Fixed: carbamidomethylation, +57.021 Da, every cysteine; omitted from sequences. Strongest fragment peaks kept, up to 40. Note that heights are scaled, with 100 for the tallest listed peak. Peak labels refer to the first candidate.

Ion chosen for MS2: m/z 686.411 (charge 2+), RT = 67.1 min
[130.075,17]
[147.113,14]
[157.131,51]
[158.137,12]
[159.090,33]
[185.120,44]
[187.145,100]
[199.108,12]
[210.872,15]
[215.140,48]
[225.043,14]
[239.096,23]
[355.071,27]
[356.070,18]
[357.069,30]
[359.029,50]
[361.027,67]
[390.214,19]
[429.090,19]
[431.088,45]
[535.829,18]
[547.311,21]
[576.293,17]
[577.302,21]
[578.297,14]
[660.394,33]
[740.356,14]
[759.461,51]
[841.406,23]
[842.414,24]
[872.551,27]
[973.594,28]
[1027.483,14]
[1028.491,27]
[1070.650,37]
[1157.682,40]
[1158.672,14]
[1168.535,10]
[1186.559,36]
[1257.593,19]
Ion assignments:
- y1, 147.113
- y5, 547.311
- y6, 660.394
- y7, 759.461
- y8, 872.551
- y9, 973.594
- y10, 1070.650
- y10(2+), 535.829
- y11, 1157.682
- b2, 215.140
- a2, 187.145
Potential peptides:
1. TLSPTIVLTELGK - 0.99
Elemental formula: C62H110N14O20; Theoretical neutral mass: 1370.8021 Da; Intensity explained: 36%; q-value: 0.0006; Cleavage: one end was not made by the enzyme

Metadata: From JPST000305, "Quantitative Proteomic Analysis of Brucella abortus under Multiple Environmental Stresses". Derived from Brucella abortus. Recorded for this sample: strain: 104-M; material: cells. Proteolysis: trypsin. Spectra were acquired on Q Exactive.